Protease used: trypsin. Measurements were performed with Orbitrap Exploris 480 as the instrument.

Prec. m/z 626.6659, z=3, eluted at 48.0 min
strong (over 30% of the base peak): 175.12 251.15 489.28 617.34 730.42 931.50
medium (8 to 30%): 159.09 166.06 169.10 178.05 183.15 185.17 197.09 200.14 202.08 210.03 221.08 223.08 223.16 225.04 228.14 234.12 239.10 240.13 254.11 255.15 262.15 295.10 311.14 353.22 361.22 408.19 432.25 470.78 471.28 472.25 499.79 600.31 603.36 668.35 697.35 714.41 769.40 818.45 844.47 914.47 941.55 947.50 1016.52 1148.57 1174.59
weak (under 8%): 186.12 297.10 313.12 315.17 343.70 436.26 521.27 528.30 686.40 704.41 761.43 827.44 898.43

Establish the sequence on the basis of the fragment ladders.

The precursor ion at m/z 626.6659 carries charge 3+, so its neutral mass is 1876.976 Da.

For the y series, read from the C-terminus and start from water plus a proton (19.018):
y1 175.12: +156.10 = R
y2 262.15: +87.03 = S
y3 361.22: +99.07 = V
y4 489.28: +128.06 = Q
y5 617.34: +128.06 = Q
y6 730.42: +113.08 = L/I
y7 844.47: +114.05 = N
y8 931.50: +87.03 = S
y? 1174.59: +243.09 = possibly D + Q, or E + N, or G + W
End of the y ladder to MH+: 703.39 = a gap that this step does not resolve

The b series is read from the N-terminus and starts from a proton (1.007):
b2 251.15: +250.14 = possibly H + L/I
b? 603.36: +352.21 = a gap that this step does not resolve
b? 704.41: +101.05 = T
b? 761.43: +57.02 = G
b? 818.45: +57.02 = G
b? 947.50: +129.05 = E
b? 1148.57: +201.07 = possibly N + S

Reading, N- to C-terminus: [gap 250.14][gap 352.21]TGGESNLQQVSR (unresolved stretches are given as masses). I and L are not distinguished.

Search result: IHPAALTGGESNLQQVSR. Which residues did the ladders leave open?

The gap of 250.14 is IH, calculated 250.143.
The gap of 352.21 is PAAL, calculated 352.211.
Calculated mass 1876.976 Da; observed 1876.976 Da.

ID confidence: very strong
Peak labels: y5 617.34, y6 730.42, b2 251.15, y4 489.28, y1 175.12, y8 931.50, y7 844.47, y2 262.15, y3 361.22, b6 603.36, b9 818.45, internal PAA 240.13, internal PAAL 353.22, y5-NH3 600.31, y8-NH3 914.47, internal NL-CO 200.14, b10 947.50, internal PA 169.10, y11 1174.59, internal SN 202.08, b11-H2O 1016.52, internal NL 228.14, a2 223.16, b12 1148.57, y4-NH3 472.25, b7 704.41, internal SNL 315.17, b7-H2O 686.40, b8 761.43, y7-NH3 827.44, b7-H2O++ 343.70